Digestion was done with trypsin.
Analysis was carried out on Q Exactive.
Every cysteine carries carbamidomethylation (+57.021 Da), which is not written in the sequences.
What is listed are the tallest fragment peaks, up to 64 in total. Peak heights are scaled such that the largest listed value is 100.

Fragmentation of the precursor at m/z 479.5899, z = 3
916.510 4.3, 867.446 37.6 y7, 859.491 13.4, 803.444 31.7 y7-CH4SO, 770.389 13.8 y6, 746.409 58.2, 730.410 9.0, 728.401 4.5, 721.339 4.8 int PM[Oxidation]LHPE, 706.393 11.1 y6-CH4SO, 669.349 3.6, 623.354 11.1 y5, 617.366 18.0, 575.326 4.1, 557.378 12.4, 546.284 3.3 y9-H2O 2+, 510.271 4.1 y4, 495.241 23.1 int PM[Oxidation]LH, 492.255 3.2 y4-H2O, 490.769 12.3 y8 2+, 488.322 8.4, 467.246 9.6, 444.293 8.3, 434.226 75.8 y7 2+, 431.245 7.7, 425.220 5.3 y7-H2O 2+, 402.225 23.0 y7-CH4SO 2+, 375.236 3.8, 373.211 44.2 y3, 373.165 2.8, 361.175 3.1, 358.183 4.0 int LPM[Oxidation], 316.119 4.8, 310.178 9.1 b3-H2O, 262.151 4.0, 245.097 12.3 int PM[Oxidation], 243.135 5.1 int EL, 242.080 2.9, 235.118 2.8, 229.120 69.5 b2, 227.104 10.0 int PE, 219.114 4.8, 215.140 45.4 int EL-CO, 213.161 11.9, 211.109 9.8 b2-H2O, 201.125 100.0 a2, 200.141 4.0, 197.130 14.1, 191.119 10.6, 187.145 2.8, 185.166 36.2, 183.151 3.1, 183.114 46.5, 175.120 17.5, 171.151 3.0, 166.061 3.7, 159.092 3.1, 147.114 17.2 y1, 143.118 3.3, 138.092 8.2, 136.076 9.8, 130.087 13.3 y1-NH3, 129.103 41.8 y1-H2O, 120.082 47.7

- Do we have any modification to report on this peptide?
  Yes, report oxidation on M7.

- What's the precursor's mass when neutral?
  A neutral mass of 1435.748 Da follows from (m/z − 1.00728) × 3.

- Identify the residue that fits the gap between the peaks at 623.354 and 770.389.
  The interval measures 147.035 and matches methionine (M) with oxidation, residue mass 147.035.

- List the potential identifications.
  EVVELPM[Oxidation]LHPEK - near certain, 99%

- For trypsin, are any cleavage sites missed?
  No site was missed.